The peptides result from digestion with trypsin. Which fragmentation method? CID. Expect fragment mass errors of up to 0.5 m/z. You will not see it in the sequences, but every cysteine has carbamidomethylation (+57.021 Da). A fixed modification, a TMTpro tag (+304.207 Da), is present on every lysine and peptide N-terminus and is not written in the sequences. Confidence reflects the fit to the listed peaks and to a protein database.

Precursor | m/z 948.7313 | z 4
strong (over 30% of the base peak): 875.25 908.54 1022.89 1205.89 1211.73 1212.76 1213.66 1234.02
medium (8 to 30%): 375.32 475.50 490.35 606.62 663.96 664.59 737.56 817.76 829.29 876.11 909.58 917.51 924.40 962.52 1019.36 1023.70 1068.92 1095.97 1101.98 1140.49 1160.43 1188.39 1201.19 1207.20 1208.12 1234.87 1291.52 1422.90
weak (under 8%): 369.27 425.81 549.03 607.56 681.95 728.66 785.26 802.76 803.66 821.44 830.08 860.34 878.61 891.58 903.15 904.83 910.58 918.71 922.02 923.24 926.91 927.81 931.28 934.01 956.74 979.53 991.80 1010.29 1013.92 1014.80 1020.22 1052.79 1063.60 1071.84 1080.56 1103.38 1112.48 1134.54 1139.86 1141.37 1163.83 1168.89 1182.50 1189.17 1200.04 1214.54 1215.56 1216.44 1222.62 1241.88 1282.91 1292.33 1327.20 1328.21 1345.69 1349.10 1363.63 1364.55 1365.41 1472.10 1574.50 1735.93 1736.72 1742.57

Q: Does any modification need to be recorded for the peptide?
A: Negative.

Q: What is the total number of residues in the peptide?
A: The peptide has 25 residues.

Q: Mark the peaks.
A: 375.32 y_3 +ISR | 490.35 y_4 +D | 821.44 y_7 +SED | 908.54 y_8 +S | 829.29 y_12^2 | 878.61 y_13^2 +V | 1022.89 y_16^2 +SSN | 1234.02 y_19^2 +FCD | 1291.52 y_20^2 +D | 737.56 b_1 +K | 475.50 b_3^2 +LV | 1211.73 b_5 +FD | 606.62 b_5^2 | 663.96 b_6^2 +D | 817.76 b_8^2 +FC | 875.25 b_9^2 +D | 1101.98 b_21^3 | 1019.36 b_12^2 or y_24^3 | 1068.92 b_13^2 or a_4 | 1160.43 y_18^2 or b_15-H2O^2 | 909.58 y_8 M+1

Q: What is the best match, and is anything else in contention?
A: KLVFDDFCDSSNVSNKDSSEDDISR
Estimated probability: 0.99